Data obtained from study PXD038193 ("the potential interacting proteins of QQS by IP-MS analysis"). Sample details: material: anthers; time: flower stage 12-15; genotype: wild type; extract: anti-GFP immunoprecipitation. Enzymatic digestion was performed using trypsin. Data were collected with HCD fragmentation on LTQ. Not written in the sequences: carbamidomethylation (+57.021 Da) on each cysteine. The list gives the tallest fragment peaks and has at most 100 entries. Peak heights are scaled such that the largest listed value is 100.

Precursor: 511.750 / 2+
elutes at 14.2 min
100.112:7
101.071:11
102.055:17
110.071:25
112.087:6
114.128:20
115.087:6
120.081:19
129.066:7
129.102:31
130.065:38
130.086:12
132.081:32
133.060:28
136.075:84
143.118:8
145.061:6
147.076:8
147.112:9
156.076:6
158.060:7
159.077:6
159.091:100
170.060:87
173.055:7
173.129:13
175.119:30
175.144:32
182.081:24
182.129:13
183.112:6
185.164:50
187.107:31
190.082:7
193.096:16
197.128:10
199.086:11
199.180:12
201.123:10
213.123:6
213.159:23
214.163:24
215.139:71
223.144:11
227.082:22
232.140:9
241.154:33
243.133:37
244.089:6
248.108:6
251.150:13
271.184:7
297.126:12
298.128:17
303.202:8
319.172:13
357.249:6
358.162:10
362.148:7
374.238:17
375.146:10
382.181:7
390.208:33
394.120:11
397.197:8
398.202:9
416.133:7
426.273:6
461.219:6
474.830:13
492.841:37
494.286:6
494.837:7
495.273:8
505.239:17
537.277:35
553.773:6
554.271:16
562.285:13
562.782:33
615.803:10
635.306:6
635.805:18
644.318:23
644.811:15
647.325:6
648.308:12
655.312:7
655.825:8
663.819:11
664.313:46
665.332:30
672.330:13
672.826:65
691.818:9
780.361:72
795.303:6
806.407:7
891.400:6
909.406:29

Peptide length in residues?
Length: 9 residues.

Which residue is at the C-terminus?
R, arginine.

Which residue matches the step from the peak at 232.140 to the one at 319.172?
The spacing comes out at 87.032. That corresponds to serine (S), residue mass 87.032.

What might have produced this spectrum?
IEDQFASGR
Match probability: 0.99

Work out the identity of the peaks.
780.36 (y7+); 215.14 (a2+); 243.13 (b2+); 537.28 (y5+); 390.21 (y4+); 175.12 (y1+); 665.33 (y6+); 909.41 (y8+); 120.08 (Imm-F); 102.06 (Imm-E); 319.17 (y3+); 648.31 (y6-NH3+); 101.07 (Imm-Q); 358.16 (b3+); 232.14 (y2+); 647.33 (y6-H2O+); 112.09 (Imm-R-NH3); 891.40 (y8-H2O+)

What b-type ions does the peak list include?
b2 and b3.